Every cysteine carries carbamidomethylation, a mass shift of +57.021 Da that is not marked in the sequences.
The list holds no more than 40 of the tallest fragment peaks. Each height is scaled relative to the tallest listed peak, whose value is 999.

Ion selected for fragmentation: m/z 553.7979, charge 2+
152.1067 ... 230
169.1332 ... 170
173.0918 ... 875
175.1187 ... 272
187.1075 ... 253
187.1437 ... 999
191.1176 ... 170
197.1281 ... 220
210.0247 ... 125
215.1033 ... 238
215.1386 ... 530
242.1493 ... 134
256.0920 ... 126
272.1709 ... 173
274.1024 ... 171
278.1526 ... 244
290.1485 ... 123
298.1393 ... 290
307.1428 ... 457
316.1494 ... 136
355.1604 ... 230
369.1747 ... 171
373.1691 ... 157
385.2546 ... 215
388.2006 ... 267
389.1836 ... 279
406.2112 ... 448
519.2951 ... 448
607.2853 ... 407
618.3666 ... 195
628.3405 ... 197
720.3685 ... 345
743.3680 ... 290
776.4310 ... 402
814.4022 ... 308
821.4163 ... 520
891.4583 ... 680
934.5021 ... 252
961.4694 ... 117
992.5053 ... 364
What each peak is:
| m/z | ion |
|---|---|
| 173.0918 | b2 |
| 307.1428 | y2 |
| 388.2006 | y3-H2O |
| 389.1836 | y3-NH3 |
| 406.2112 | y3 |
| 607.2853 | y5 |
| 720.3685 | y6 |
| 821.4163 | y7 |
| 934.5021 | y8 |
Peptide matches:
* TALTLSNVCK, confident, 98%
Mods: only the fixed ones
Elemental formula: C46H83N13O16S
Mass error: +1.0 ppm
Share of listed intensity explained: 31%
Cleavages seen: 6 of 9
Source protein: Sugar ABC transporter, ATP-binding protein (SPO1835, Q5LSD3)
Protein positions: 2-11
Neutral mass: 1105.581 Da
Order taken from the database: T1-A2, S6-N7, C9-K10
Probably mixed in: AAFADQDLPR [z=2] - y1 175.1187, y2 272.1709, b3 290.1485, y3 385.2546, y5 628.3405, y6 743.3680, y7 814.4022, y8 961.4694

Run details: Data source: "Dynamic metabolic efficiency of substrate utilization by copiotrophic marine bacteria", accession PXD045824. Species in the dataset: Alteromonas macleodii and Ruegeria pomeroyi DSS-3. Sample conditions: strain: DSS-3; material: cells; medium: acetate. Protein digestion was performed with trypsin. Mass spectrometer used: Orbitrap Fusion.